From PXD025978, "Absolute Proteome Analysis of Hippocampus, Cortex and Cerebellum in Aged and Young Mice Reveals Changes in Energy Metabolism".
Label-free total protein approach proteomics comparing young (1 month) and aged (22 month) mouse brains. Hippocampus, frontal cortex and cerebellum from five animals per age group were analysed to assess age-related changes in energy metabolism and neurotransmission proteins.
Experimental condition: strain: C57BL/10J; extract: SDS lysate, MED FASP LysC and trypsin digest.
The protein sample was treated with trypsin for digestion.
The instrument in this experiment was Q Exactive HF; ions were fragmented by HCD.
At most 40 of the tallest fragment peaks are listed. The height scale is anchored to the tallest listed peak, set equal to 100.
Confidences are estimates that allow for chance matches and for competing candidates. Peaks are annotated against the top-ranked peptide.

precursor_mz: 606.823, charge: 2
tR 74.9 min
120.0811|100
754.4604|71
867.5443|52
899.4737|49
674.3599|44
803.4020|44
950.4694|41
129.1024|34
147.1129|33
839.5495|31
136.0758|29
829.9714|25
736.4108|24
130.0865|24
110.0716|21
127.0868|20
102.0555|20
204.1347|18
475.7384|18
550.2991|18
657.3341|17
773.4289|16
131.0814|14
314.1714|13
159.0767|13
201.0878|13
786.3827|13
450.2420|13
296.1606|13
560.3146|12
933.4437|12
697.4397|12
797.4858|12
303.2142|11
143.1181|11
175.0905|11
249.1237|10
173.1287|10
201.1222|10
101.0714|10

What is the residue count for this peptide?
10 residues long.

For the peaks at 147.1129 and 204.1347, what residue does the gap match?
Measured gap 57.0218 versus residue mass 57.0215: a match to glycine (G).

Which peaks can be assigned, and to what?
| m/z | ion |
|---|---|
| 101.0714 | imm. Q |
| 120.0811 | imm. F |
| 129.1024 | y1-H2O |
| 130.0865 | y1-NH3 |
| 136.0758 | imm. Y |
| 147.1129 | y1 |
| 201.0878 | b2 |
| 204.1347 | y2 |
| 296.1606 | b3-H2O |
| 314.1714 | b3 |
| 450.2420 | y7++ |
| 550.2991 | y9++ |
| 736.4108 | y6 |
| 899.4737 | y7 |

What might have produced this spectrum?
[+42.0106]-ASLYQRFTGK [0.99]
Probable co-eluting peptide: GTLGRLVGIFENQERK [z=3] - b2 159.0767, y2 303.2142, y4 560.3146, y5 674.3599, b7 697.4397, b8 754.4604, y6 803.4020, b9 867.5443, y7 950.4694